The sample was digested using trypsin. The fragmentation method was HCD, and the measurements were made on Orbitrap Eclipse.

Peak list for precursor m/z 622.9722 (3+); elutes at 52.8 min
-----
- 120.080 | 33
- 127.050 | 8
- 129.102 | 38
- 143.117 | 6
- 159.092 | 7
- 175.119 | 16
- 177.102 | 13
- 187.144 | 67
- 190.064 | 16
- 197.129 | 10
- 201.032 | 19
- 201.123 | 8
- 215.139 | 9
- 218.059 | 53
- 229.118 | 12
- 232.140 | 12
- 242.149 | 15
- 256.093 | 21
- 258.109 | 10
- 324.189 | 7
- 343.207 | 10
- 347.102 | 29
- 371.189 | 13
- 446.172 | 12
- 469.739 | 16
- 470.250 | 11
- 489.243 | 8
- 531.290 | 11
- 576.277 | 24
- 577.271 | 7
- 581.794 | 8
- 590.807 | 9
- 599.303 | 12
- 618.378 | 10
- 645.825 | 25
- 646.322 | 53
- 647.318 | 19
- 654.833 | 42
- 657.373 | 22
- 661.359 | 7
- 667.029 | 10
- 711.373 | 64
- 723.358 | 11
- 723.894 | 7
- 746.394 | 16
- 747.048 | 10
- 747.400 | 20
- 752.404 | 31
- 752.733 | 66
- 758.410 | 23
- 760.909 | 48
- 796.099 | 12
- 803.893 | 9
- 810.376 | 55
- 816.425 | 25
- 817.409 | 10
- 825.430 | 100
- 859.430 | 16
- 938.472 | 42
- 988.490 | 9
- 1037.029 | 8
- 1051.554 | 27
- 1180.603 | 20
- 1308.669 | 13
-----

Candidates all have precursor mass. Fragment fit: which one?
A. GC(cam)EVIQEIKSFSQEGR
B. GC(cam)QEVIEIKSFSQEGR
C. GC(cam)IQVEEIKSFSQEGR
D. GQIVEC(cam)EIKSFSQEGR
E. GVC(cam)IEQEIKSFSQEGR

A - GC(cam)EVIQEIKSFSQEGR. Matched b and y ions by option: 19 for A, 13 for B, 13 for C, 11 for D and 13 for E.

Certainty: 0.99
Fragment annotation: y1 at 175.119, y2 at 232.140, y4 at 489.243, y5 at 576.277, y7 at 810.376, y8 at 938.472, y8++ at 469.739, y9 at 1051.554, y10 at 1180.603, y10++ at 590.807, y11 at 1308.669, y11++ at 654.833, y12++ at 711.373, y13++ at 760.909, y14++ at 825.430, b2 at 218.059, b3 at 347.102, b4 at 446.172, b11++ at 646.322, y10-H2O++ at 581.794, y11-H2O++ at 645.825, y14-H2O++ at 816.425, a2 at 190.064, internal-EV-CO at 201.123, internal-EV at 229.118, internal-IQ at 242.149, internal-QE at 258.109, Imm-F at 120.080